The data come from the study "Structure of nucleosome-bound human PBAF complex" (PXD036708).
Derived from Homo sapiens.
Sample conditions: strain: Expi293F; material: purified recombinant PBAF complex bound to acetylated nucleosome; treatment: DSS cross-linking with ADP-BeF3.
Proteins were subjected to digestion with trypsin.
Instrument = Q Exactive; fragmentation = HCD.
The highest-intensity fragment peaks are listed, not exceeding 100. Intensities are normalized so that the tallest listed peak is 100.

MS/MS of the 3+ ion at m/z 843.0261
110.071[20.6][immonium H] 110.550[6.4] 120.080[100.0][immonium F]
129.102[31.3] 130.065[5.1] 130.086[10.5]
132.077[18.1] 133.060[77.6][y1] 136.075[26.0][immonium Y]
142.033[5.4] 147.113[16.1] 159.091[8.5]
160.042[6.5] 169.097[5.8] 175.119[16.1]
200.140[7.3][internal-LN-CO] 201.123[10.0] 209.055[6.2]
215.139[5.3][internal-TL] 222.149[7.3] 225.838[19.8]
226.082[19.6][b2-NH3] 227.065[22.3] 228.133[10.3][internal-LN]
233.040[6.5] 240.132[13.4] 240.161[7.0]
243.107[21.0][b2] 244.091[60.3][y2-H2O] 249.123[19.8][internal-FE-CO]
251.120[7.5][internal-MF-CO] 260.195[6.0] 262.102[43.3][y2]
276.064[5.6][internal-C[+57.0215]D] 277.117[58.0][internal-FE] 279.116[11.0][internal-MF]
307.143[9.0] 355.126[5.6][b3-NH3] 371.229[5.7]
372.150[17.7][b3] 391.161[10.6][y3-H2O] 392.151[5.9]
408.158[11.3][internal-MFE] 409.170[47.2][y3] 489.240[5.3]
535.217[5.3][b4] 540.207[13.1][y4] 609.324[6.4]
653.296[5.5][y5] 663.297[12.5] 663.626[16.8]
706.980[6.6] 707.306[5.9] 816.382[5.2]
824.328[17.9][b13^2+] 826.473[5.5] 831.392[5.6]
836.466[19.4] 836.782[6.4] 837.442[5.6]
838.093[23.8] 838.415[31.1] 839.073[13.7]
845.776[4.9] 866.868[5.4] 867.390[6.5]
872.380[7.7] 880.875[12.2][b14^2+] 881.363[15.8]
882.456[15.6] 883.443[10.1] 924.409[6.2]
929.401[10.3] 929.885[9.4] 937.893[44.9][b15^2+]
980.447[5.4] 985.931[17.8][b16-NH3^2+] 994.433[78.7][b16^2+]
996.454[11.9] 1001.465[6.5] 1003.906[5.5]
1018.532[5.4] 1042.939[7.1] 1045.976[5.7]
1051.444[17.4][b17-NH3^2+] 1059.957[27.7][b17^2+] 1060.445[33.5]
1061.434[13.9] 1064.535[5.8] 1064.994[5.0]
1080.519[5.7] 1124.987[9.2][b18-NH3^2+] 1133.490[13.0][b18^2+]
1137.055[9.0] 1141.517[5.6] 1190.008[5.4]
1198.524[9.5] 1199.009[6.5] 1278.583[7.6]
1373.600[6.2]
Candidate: NQEYETLDHLEC[+57.0215]DLNLMFEN [0.99]
Molecular formula: C107H159N27O40S2 | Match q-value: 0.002 | From protein: Protein polybromo-1 (PBRM1, Q86U86) | Location: 439-458 | Protein's organism: Homo sapiens